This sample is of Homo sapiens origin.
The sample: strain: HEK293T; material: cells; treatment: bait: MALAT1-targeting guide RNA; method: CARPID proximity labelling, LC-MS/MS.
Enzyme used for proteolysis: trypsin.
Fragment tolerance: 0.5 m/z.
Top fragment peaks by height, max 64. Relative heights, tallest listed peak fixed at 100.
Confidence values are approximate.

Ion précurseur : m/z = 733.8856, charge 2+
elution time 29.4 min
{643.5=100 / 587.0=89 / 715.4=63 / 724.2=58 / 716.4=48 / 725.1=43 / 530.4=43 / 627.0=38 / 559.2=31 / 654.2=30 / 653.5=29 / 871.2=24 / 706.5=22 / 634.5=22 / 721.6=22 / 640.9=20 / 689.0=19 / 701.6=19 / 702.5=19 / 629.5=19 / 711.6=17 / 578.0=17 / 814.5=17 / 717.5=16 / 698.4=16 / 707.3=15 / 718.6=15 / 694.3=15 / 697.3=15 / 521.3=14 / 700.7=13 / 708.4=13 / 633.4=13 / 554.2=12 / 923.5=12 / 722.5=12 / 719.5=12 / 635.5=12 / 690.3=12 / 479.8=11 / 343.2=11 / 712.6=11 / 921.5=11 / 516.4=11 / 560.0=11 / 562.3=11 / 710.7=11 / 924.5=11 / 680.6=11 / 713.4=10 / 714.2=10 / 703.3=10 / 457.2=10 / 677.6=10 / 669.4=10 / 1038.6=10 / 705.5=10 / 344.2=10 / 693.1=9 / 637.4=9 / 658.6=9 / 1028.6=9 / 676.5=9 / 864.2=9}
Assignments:
530.4: b10²⁺
554.2: b5
587.0: b11²⁺
627.0: y11²⁺
643.5: b12²⁺
653.5: b6
677.6: y12²⁺
706.5: b7-H2O
814.5: y7
1028.6: y9
Assignment: ITHSDVAPTHILY, secure
Theoretical neutral mass: 1465.7565 Da
Intensity explained: 29%
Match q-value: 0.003
Protein's organism: Homo sapiens
Specificity: one end was not made by the enzyme
Order taken from the database: H3-S4, A7-H10